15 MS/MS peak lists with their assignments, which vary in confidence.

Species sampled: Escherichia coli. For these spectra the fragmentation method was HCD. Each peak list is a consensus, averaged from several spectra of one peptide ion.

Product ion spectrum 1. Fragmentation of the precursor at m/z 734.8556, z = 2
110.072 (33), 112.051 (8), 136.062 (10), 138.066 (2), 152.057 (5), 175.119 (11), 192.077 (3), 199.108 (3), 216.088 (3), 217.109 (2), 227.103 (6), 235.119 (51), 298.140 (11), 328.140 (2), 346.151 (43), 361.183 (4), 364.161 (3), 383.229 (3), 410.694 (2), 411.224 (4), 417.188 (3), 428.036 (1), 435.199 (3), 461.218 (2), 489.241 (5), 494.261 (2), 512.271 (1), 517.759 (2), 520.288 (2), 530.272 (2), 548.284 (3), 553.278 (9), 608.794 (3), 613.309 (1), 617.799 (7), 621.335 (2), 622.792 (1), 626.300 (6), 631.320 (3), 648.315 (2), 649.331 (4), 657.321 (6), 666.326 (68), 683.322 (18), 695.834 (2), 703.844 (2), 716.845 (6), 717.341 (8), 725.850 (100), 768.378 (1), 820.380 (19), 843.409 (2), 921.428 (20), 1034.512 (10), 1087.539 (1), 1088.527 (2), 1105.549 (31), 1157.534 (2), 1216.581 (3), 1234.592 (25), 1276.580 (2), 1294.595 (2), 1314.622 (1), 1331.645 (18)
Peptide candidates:
* HPEALTHGHQGER | 0.99
Modifications: none
Residues the ladder does not order: G11-E12
Explained peaks: 175.12 [y1], 361.18 [y3], 489.24 [y4], 626.30 [y5], 683.32 [y6], 820.38 [y7], 410.69 [y7++], 921.43 [y8], 461.22 [y8++], 1034.51 [y9], 517.76 [y9++], 1105.55 [y10], 553.28 [y10++], 1234.59 [y11], 617.80 [y11++], 1331.65 [y12], 666.33 [y12++], 235.12 [b2], 364.16 [b3], 435.20 [b4], 548.28 [b5], 649.33 [b6], 843.41 [b8], 1294.60 [b12], 1087.54 [y10-H2O], 1088.53 [y10-NH3], 1216.58 [y11-H2O], 608.79 [y11-H2O++], 1314.62 [y12-NH3], 657.32 [y12-H2O++], 217.11 [b2-H2O], 346.15 [b3-H2O], 417.19 [b4-H2O], 530.27 [b5-H2O], 631.32 [b6-H2O], 768.38 [b7-H2O], 1276.58 [b12-H2O], 520.29 [a5], 621.34 [a6], 725.85 [precursor-H2O++], 199.11 [internal-PE-CO], 227.10 [internal-PE], 298.14 [internal-PEA], 411.22 [internal-PEAL], 512.27 [internal-PEALT], 110.07 [imm H]

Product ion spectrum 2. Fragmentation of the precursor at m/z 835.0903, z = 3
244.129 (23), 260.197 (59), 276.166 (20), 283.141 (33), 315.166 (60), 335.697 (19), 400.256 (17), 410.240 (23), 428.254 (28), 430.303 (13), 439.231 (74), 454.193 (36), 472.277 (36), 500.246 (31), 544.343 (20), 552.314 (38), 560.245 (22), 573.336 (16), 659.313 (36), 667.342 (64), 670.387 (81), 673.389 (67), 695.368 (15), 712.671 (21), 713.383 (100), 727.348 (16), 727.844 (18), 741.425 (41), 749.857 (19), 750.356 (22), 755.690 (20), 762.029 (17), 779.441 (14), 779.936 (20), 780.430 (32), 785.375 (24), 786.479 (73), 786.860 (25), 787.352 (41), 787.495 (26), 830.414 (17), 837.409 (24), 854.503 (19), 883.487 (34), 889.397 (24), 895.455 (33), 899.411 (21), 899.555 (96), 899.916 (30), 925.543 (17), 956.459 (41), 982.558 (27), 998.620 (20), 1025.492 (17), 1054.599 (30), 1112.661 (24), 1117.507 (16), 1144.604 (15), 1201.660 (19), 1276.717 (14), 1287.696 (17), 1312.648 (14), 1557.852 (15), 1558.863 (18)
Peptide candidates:
* GSVAIDDEGTPGQYN(deam)VLIENGILK | 0.99
Modifications: deamidation on N15
Residues the ladder does not order: G1-V3, D6-E8, G9-T10, P11-Q13, Y14-N15, G21-I22, L23-K24
Explained peaks: 260.20 [y2], 430.30 [y4], 544.34 [y5], 673.39 [y6], 786.48 [y7], 899.56 [y8], 998.62 [y9], 1276.72 [y11], 1558.86 [y14], 779.94 [y14++], 244.13 [b3], 315.17 [b4], 428.25 [b5], 787.35 [b8], 410.24 [b5-H2O], 400.26 [a5], 283.14 [internal-PGQ], 780.43 [y14++ iso1], 787.50 [y7 iso1]

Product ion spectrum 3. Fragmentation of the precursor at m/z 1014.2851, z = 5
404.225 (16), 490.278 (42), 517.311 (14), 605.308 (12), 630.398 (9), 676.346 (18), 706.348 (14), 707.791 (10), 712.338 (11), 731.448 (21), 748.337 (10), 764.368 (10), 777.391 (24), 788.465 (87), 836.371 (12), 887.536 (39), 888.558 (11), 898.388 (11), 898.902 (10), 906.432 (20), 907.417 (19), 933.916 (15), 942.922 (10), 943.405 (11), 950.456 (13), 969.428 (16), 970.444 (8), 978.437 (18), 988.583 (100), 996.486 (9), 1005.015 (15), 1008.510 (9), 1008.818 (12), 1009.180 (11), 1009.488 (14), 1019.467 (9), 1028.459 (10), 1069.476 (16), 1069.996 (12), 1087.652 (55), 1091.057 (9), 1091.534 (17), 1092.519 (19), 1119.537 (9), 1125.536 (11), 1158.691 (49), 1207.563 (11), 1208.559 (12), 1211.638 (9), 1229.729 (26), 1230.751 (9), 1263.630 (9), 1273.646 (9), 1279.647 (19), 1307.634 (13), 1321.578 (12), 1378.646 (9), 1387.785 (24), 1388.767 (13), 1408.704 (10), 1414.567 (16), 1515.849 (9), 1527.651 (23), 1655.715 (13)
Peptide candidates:
* GYGC(cam)EVC(cam)KPTVGSLLASC(cam)WN(deam)EYILKPEHTPLQDSNDNFLANIQK | 0.50
* anything else | 0.50
Explained peaks: 1263.63 [y11], 1378.65 [y12], 1091.06 [y19++], 1211.64 [y21++], 970.44 [b18++]

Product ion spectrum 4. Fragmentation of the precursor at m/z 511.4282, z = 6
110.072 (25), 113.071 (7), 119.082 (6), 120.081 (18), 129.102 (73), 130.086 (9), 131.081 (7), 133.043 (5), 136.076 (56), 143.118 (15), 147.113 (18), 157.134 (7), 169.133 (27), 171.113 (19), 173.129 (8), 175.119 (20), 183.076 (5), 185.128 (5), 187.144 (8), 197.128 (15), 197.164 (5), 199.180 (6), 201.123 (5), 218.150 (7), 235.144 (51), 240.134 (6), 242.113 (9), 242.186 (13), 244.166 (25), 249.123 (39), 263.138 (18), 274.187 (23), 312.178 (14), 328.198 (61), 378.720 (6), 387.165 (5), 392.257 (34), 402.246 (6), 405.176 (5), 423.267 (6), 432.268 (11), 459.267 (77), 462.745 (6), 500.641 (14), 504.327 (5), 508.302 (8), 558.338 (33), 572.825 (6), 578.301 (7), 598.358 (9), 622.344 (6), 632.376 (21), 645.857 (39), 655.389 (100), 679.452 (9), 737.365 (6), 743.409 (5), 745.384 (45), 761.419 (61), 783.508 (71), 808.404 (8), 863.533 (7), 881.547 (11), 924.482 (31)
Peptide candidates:
* GSLTC(cam)NLTIHGVQGHVAYPHLADNPVHR | 0.90
Modifications: carbamidomethylation on C5
Residues the ladder does not order: G1-Y18, P19-L21, P25-V26
Explained peaks: 175.12 [y1], 312.18 [y2], 508.30 [y4], 622.34 [y5], 737.37 [y6], 808.40 [y7], 578.30 [y10++], 240.13 [b3-H2O], 110.07 [imm H], 133.04 [imm C(cam)], 136.08 [imm Y]

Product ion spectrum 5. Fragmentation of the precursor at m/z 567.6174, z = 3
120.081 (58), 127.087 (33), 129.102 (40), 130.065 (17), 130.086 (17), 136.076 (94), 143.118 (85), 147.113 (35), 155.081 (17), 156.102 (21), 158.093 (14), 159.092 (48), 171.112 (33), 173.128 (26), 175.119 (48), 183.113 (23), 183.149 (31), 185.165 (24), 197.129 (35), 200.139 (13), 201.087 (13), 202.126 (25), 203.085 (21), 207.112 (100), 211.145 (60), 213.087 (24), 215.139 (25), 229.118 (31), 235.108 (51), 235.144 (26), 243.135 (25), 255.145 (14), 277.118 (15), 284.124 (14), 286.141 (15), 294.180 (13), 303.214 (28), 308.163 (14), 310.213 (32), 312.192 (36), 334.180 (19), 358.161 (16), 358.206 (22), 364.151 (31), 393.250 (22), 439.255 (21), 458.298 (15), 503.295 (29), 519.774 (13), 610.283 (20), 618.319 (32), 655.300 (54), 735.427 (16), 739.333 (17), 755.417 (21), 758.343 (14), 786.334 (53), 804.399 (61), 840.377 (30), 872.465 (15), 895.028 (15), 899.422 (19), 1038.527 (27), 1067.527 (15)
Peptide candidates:
* GIYVTVN(deam)ITEGDQYK | 0.90
Modifications: deamidation on N7
Residues the ladder does not order: G1-I2, V4-I8, G11-Y14
Explained peaks: 147.11 [y1], 610.28 [y5], 739.33 [y6], 840.38 [y7], 171.11 [b2], 334.18 [b3], 129.10 [y1-H2O], 130.09 [y1-NH3], 143.12 [a2], 136.08 [imm Y]

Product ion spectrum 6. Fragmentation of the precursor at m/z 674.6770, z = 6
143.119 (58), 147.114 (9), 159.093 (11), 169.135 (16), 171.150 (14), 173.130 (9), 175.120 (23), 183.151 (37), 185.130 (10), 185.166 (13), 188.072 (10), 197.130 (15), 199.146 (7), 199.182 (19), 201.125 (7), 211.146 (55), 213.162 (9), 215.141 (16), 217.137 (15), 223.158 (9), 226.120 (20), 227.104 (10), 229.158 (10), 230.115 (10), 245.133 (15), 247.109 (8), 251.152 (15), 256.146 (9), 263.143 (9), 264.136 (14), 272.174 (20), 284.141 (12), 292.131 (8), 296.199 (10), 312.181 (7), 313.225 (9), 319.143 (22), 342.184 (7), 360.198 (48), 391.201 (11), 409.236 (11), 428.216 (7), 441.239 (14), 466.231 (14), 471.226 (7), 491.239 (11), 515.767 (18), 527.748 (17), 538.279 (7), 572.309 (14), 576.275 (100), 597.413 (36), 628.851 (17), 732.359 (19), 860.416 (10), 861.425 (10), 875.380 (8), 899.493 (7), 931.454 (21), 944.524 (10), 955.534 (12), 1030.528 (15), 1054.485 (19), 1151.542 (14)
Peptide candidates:
* GLGIGGTKDGTEEPWYVVDKDVENNILIVAQGHEHPR | 0.85
* anything else | 0.15
Modifications: none
Residues the ladder does not order: G1-I26, G32-H33
Explained peaks: 175.12 [y1], 272.17 [y2], 409.24 [y3], 538.28 [y4], 732.36 [y6], 860.42 [y7], 931.45 [y8], 466.23 [y8++], 1030.53 [y9], 515.77 [y9++], 572.31 [y10++], 628.85 [y11++], 143.12 [a2], 342.18 [internal-NNI], 471.23 [internal-ENNI], 159.09 [imm W], 861.43 [y7 iso1]

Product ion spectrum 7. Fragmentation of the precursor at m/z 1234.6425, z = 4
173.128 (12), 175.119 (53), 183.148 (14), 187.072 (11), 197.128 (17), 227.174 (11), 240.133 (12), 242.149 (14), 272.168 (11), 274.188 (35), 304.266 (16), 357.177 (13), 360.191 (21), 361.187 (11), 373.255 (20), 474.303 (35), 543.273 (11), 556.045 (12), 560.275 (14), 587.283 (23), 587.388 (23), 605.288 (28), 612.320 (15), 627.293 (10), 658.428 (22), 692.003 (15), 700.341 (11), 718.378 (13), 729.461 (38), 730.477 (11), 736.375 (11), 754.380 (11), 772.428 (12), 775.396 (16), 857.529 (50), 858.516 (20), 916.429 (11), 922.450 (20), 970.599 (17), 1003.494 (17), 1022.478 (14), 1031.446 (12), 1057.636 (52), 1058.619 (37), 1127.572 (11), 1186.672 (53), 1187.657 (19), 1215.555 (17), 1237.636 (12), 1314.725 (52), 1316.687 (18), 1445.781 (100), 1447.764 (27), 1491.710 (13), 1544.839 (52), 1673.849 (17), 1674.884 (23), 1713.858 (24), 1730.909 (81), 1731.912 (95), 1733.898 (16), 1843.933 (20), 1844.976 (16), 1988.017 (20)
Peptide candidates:
* GLAW(ox)TEVGGDLLTIETAC(cam)VPGKGKLTYTGSLGEVMQESIQAALTVVR | 0.70
* GLAWTEVGGDLLTIETAC(cam)VPGKGKLTYTGSLGEVM(ox)QESIQAALTVVR | 0.20
Same sequence; the site is what is uncertain.
Explained peaks (first sequence): 175.12 [y1], 274.19 [y2], 373.26 [y3], 474.30 [y4], 587.39 [y5], 658.43 [y6], 729.46 [y7], 857.53 [y8], 970.60 [y9], 1057.64 [y10], 1186.67 [y11], 1314.73 [y12], 1445.78 [y13], 1544.84 [y14], 1730.91 [y16], 1988.02 [y19], 242.15 [b3], 1713.86 [y16-NH3], 187.07 [internal-GE], 197.13 [internal-VP], 227.17 [internal-LL], 730.48 [y7 iso1], 1187.66 [y11 iso1], 1731.91 [y16 iso1]

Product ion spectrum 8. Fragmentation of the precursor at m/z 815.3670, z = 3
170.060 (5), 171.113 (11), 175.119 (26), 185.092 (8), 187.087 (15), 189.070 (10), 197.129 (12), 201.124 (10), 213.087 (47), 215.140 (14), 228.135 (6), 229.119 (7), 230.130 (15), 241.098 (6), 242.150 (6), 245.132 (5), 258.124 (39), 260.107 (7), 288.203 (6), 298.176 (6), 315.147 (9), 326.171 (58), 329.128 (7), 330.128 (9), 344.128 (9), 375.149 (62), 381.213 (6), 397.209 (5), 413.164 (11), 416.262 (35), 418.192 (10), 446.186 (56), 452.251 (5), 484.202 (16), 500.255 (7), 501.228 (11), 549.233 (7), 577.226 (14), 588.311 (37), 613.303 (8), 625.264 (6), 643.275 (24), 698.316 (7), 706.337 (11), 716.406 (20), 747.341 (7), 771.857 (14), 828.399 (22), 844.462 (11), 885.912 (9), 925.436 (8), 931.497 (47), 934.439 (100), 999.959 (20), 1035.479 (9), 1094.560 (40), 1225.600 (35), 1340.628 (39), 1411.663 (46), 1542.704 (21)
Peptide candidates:
* GMWAMPDLMADMYSQKGDQLR | 0.99
Modifications: none
Residues the ladder does not order: G1-M2, G17-D18
Explained peaks: 175.12 [y1], 288.20 [y2], 416.26 [y3], 588.31 [y5], 716.41 [y6], 844.46 [y7], 931.50 [y8], 1094.56 [y9], 1225.60 [y10], 613.30 [y10++], 1340.63 [y11], 1411.66 [y12], 706.34 [y12++], 1542.70 [y13], 771.86 [y13++], 828.40 [y14++], 885.91 [y15++], 934.44 [y16++], 999.96 [y17++], 1035.48 [y18++], 189.07 [b2], 375.15 [b3], 446.19 [b4], 577.23 [b5], 925.44 [y16-H2O++], 418.19 [a4], 549.23 [a5], 185.09 [internal-PD-CO], 201.12 [internal-DL-CO], 213.09 [internal-PD], 229.12 [internal-DL], 230.13 [internal-WA-CO], 242.15 [internal-QL], 245.13 [internal-LM], 258.12 [internal-WA], 326.17 [internal-PDL], 344.13 [internal-MPD], 643.28 [internal-PDLMAD]

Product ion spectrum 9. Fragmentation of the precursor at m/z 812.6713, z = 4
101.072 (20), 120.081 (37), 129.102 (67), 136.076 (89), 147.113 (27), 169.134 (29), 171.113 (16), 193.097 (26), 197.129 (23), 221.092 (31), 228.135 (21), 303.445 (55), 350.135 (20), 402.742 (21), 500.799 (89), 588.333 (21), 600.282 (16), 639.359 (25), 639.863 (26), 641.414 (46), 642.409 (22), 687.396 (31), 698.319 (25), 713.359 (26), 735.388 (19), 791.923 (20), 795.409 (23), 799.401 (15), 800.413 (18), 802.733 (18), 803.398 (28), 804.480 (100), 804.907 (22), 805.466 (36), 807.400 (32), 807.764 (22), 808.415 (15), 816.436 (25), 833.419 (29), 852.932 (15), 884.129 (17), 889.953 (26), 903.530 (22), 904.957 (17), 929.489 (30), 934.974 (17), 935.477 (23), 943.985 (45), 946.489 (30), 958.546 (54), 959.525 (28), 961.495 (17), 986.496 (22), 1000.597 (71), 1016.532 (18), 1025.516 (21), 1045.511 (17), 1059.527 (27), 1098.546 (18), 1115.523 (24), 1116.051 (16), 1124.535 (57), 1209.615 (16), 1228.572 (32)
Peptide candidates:
* GYEIHISDEALKLLSENGYDPVYGARPLK | 0.99
Modifications: none
Residues the ladder does not order: G1-Y2, I4-H5, D8-A10, S15-G18, Y19-D20, G24-L28
Explained peaks: 147.11 [y1], 641.41 [y6], 804.48 [y7], 402.74 [y7++], 903.53 [y8], 1000.60 [y9], 500.80 [y9++], 639.86 [y11++], 833.42 [y15++], 889.95 [y16++], 946.49 [y17++], 221.09 [b2], 350.14 [b3], 600.28 [b5], 713.36 [b6], 800.41 [b7], 1115.52 [b10], 1228.57 [b11], 735.39 [b13++], 791.92 [b14++], 1124.54 [b20++], 129.10 [y1-H2O], 1116.05 [b20-NH3++], 193.10 [a2], 808.42 [precursor-NH3++++], 169.13 [internal-PV-CO], 197.13 [internal-PV], 136.08 [imm Y], 642.41 [y6 iso1]

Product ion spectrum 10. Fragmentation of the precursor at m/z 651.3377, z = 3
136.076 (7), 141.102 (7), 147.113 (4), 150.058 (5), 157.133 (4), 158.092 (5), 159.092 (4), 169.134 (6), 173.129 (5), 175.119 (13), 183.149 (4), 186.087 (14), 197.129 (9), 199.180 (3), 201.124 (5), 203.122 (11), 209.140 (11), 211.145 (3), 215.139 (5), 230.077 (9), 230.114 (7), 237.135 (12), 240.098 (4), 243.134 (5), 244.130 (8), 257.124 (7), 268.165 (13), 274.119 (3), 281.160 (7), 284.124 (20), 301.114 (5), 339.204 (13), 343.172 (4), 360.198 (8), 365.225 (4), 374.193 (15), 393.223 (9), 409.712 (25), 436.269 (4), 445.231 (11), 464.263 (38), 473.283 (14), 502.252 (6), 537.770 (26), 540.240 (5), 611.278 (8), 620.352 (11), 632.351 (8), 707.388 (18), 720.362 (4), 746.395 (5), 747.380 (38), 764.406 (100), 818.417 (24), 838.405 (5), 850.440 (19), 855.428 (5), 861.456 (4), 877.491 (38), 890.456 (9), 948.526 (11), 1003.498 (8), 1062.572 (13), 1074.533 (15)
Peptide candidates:
* HVGVAPADAAN(deam)ALGSFINAR | 0.99
Modifications: deamidation on N11
Residues the ladder does not order: H1-V2, G3-V4, N18-A19
Explained peaks: 175.12 [y1], 360.20 [y3], 473.28 [y4], 620.35 [y5], 707.39 [y6], 764.41 [y7], 877.49 [y8], 948.53 [y9], 237.14 [b2], 393.22 [b4], 464.26 [b5], 281.16 [b6++], 632.35 [b7], 747.38 [b8], 374.19 [b8++], 818.42 [b9], 409.71 [b9++], 445.23 [b10++], 158.09 [y1-NH3], 343.17 [y3-NH3], 746.40 [y7-H2O], 209.14 [a2], 365.23 [a4], 436.27 [a5], 186.09 [internal-NA], 268.17 [internal-VAP], 284.12 [internal-PAD], 339.20 [internal-VAPA]

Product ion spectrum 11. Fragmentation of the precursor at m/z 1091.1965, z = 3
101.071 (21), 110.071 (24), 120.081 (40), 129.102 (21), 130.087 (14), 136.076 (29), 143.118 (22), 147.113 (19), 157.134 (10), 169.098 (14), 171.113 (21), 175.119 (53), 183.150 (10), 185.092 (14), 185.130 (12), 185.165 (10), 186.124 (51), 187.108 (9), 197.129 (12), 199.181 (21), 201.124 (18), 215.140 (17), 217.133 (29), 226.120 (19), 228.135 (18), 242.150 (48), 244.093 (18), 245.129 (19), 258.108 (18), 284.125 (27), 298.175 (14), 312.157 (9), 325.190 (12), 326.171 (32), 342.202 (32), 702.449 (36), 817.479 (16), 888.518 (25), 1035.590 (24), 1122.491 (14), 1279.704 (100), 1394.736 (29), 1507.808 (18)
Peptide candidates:
* GIN(deam)ESDM(ox)VLM(ox)PDASTAVIDPFFADSTLIIR | 0.90
Modifications: deamidation on N3, oxidation on M7 and oxidation on M10
Residues the ladder does not order: G1-I2, N3-V17, P20-F21, S25-I29
Explained peaks: 175.12 [y1], 702.45 [y6], 817.48 [y7], 888.52 [y8], 1035.59 [y9], 1279.70 [y11], 1394.74 [y12], 1507.81 [y13], 171.11 [b2], 143.12 [a2], 284.13 [internal-PDA], 326.17 [internal-IDP], 120.08 [imm F]

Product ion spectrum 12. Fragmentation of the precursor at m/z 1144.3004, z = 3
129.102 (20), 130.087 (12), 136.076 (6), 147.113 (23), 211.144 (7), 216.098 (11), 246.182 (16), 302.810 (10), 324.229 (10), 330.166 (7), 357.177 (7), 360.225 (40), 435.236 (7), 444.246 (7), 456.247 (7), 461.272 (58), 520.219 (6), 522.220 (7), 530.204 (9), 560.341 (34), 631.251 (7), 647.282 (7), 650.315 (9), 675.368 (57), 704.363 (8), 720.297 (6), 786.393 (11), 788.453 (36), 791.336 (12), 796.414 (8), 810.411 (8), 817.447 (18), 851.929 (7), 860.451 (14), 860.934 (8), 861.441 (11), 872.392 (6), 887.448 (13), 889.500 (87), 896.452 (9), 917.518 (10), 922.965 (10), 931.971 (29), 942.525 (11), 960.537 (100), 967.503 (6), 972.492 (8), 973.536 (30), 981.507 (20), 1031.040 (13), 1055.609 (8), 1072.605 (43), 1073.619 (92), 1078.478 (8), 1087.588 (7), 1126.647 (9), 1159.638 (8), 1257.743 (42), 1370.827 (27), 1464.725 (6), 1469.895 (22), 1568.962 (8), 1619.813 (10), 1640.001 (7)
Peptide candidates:
* GVSYDKPIIVSC(cam)GSGVTAAVVLLALATLDVTNVK | 0.99
Modifications: carbamidomethylation on C12
Residues the ladder does not order: G1-D5, P7-I8, C12-V16, L23-A24
Explained peaks: 147.11 [y1], 246.18 [y2], 360.23 [y3], 461.27 [y4], 560.34 [y5], 675.37 [y6], 788.45 [y7], 889.50 [y8], 960.54 [y9], 1073.62 [y10], 1257.74 [y12], 1370.83 [y13], 1469.90 [y14], 1568.96 [y15], 1640.00 [y16], 522.22 [b5], 650.32 [b6], 860.45 [b8], 973.54 [b9], 1072.61 [b10], 1159.64 [b11], 1619.81 [b16], 810.41 [b16++], 860.93 [b17++], 896.45 [b18++], 931.97 [b19++], 981.51 [b20++], 1031.04 [b21++], 1087.59 [b22++], 130.09 [y1-NH3], 444.25 [y4-NH3], 942.53 [y9-H2O], 1126.65 [y11-H2O], 851.93 [b17-H2O++], 887.45 [b18-H2O++], 922.97 [b19-H2O++], 972.49 [b20-H2O++], 129.10 [a2], 211.14 [internal-PI], 216.10 [internal-TN], 324.23 [internal-PII], 330.17 [internal-TLD], 136.08 [imm Y], 861.44 [b17++ iso1]

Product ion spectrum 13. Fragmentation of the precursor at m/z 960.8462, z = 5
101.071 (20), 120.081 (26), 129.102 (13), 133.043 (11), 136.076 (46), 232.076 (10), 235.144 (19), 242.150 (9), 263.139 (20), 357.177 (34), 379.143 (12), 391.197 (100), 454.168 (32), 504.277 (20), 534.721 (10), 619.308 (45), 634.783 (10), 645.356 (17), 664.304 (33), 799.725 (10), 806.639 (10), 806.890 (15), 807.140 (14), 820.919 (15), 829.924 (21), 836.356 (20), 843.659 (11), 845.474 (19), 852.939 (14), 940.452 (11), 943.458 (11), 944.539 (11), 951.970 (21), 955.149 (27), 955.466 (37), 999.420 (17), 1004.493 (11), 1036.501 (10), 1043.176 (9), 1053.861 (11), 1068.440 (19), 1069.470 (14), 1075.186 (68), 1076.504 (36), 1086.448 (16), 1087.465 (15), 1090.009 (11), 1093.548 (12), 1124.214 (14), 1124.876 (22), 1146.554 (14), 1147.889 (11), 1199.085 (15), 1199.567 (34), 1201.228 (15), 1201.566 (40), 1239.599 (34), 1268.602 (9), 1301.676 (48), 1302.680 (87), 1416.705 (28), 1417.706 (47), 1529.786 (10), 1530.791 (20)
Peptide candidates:
* HSDNPLN(deam)GYSIC(cam)AFPDAADKQTPDIGYM(ox)PGHLTWYFGEELKK | 0.90
Modifications: deamidation on N7, carbamidomethylation on C12 and oxidation on M28
Residues the ladder does not order: H1-N4, P5-L6, N7-G8, I11-C12, P15-D16, A17-T22, P23-I25, G26-M28, P29-K42
Explained peaks: 852.94 [y14++], 1036.50 [y17++], 1199.09 [y20++], 799.73 [y20+++], 1004.49 [y26+++], 1075.19 [y28+++], 1124.21 [y29+++], 1147.89 [y30+++], 454.17 [b4], 664.30 [b6], 836.36 [b8], 999.42 [b9], 1086.45 [b10], 129.10 [y1-H2O], 1068.44 [b10-H2O], 534.72 [b10-H2O++], 379.14 [internal-C(cam)AF], 101.07 [imm Q], 120.08 [imm F], 133.04 [imm C(cam)], 136.08 [imm Y], 1087.47 [b10 iso1], 1199.57 [y20++ iso1]

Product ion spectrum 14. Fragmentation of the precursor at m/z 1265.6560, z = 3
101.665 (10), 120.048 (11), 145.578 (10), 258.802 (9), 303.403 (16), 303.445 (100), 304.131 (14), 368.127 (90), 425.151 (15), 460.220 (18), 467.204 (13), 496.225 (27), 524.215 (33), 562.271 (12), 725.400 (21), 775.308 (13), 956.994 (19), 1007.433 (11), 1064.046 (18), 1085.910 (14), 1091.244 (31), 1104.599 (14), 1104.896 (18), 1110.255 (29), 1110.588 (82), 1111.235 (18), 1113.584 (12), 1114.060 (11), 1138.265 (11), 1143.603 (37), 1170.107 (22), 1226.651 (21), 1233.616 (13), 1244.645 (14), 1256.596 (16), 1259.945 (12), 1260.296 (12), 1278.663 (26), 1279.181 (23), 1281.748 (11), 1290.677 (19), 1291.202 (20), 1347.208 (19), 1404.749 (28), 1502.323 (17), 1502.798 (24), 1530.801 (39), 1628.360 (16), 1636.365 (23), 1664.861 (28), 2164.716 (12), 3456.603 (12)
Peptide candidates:
* GYM(ox)VGPNGPVNLQIIVSQLYADVSQGNVRYNIATK | 0.90
Modifications: oxidation on M3
Residues the ladder does not order: G1-M3, P6-N7, P9-N11, S17-D22, V23-K35
Explained peaks: 725.40 [y13++], 1064.05 [y19++], 1113.58 [y20++], 1170.11 [y21++], 1226.65 [y22++], 1290.68 [y23++], 1347.21 [y24++], 1502.32 [y27++], 1530.80 [y28++], 1636.37 [y30++], 1664.86 [y31++], 368.13 [b3], 467.20 [b4], 524.22 [b5], 1104.60 [y20-H2O++], 304.13 [b3-CH4SO], 460.22 [b5-CH4SO], 775.31 [b8-NH3], 496.23 [a5], 1259.95 [precursor-NH3+++], 1260.30 [precursor-NH3+++ iso1]

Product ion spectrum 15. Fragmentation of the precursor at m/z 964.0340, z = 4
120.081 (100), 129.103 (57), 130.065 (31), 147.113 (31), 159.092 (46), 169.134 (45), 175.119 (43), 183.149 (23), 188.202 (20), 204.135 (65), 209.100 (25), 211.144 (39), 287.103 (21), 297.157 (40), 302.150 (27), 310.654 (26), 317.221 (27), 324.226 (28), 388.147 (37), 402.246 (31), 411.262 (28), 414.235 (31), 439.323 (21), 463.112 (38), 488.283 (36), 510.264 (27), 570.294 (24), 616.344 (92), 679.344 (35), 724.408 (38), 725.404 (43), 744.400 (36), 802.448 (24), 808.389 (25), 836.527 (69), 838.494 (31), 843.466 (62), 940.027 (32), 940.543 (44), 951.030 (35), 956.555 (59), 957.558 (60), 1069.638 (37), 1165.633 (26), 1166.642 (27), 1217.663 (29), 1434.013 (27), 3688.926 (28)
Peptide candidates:
* GKIDPILVPDPAQVAEM(ox)LAPVLTGNDLILVQGAGNIGK | 0.90
Modifications: oxidation on M17
Residues the ladder does not order: G1-D4, P5-V8, P9-A19, P20-L27, G32-A33, G34-N35
Explained peaks: 147.11 [y1], 204.14 [y2], 317.22 [y3], 488.28 [y5], 616.34 [y7], 744.40 [y8], 843.47 [y9], 956.56 [y10], 1069.64 [y11], 940.03 [y19++], 414.24 [b4], 836.53 [b8], 129.10 [y1-H2O], 287.10 [internal-GND], 297.16 [internal-PAQ], 324.23 [internal-PIL], 388.15 [internal-TGND], 411.26 [internal-PVLT], 439.32 [internal-LILV], 940.54 [y19++ iso1], 957.56 [y10 iso1]